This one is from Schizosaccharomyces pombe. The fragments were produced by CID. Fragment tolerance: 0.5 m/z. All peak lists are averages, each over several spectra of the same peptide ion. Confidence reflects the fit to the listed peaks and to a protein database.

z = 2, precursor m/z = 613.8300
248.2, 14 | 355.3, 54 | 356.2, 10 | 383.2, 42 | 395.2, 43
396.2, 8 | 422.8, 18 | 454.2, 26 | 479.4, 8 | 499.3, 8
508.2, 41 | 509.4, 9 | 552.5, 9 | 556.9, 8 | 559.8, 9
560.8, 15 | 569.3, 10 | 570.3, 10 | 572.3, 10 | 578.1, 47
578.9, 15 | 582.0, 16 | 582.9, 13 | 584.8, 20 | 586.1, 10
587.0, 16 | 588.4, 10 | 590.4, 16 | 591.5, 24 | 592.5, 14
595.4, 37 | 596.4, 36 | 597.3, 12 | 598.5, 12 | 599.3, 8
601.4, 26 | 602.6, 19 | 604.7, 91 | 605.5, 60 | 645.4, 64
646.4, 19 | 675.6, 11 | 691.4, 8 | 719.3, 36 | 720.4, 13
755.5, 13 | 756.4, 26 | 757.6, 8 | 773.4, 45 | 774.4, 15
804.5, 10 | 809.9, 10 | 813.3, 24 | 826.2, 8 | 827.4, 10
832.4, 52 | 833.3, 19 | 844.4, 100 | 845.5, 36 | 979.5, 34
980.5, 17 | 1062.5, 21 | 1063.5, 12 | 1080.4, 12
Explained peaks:
mz,ion
248.2,y(2) +TK
395.2,y(3) +F
508.2,y(4) +I
645.4,y(5) +H
773.4,y(6) +Q
844.4,y(7) +A
422.8,y(7)²⁺
479.4,y(8)²⁺ +I
383.2,b(4)
454.2,b(5) +A
719.3,b(7) +QH
832.4,b(8) +I
979.5,b(9) +F
1080.4,b(10) +T
756.4,y(6)-NH3
827.4,y(7)-NH3
1062.5,b(10)-H2O
604.7,p-H2O²⁺
396.2,y(3) M+1
509.4,y(4) M+1
646.4,y(5) M+1
720.4,b(7) M+1
757.6,y(6)-NH3 M+1
774.4,y(6) M+1
833.3,b(8) M+1
845.5,y(7) M+1
980.5,b(9) M+1
Match: Q(-17.03)TGIAQHIFTK
Assignment confidence: very strong
Mods: cyclisation to pyroglutamate on Q1
Formula: C56H87N15O16
Calculated monoisotopic mass: 1225.6455 Da
Matched intensity: 56%
Cleavages seen: 8 of 10
From protein: Probable methionine--tRNA ligase, cytoplasmic (rar1, Q9UUF2)
Residues the ladder does not order: Q1-G3